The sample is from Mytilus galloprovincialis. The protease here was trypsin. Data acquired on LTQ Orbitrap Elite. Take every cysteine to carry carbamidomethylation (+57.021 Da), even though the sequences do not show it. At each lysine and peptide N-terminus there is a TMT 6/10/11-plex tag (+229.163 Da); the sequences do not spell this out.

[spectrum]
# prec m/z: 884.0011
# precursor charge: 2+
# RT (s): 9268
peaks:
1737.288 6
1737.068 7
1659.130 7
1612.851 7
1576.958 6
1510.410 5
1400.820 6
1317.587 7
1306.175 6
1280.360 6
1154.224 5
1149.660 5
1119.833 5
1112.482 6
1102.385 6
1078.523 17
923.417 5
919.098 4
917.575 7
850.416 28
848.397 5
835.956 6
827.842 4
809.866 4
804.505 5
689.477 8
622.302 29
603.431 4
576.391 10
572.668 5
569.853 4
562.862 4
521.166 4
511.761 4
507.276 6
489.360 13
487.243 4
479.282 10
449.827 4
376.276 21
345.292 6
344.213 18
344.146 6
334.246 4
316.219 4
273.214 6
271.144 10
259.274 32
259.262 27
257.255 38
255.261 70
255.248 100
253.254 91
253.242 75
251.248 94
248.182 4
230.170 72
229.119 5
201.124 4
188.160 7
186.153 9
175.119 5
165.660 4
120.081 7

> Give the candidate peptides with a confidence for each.
NYDLDLDLSLK
Assignment confidence: confident, 99%

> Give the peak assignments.
y1 +K 376.276 | y2 +L 489.360 | y3 +S 576.391 | y4 +L 689.477 | y5 +D 804.505 | b1 +N 344.213 | b2 +Y 507.276 | b3 +D 622.302 | b5 +LD 850.416 | b7 +LD 1078.523 | a1 316.219 | a2 479.282 | tag ion 230.170

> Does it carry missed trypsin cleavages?
Count: 0.

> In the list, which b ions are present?
b1, b2, b3, b5 and b7.